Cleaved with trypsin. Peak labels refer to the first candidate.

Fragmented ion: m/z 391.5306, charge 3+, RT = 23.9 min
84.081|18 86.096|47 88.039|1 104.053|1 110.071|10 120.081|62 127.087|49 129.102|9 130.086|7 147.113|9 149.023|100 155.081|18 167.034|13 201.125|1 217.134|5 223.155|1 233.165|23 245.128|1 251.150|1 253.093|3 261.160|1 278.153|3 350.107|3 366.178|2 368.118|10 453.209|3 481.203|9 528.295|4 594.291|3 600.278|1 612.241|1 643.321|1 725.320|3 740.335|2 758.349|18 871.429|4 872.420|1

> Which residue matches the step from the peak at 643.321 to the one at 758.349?
Peak-to-peak difference 115.028; matches aspartate (D), residue mass 115.027.

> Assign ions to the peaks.
147.113 y1, 278.153 y2, 528.295 y4, 643.321 y5, 758.349 y6, 871.429 y7, 155.081 b2, 129.102 y1-H2O, 130.086 y1-NH3, 740.335 y6-H2O, 127.087 a2, 217.134 internal PF-CO, 223.155 internal HL-CO, 233.165 internal FI-CO, 245.128 internal PF, 251.150 internal HL, 253.093 internal DH, 261.160 internal FI, 366.178 internal DHL, 368.118 internal DDH, 481.203 internal IDDH, 725.320 internal PFIDDH, 84.081 imm(K-NH3), 86.096 imm(L/I), 88.039 imm(D), 104.053 imm(M), 110.071 imm(H), 120.081 imm(F)

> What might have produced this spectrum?
GPFIDDHLMK
Estimated confidence: 99%
Close rivals: none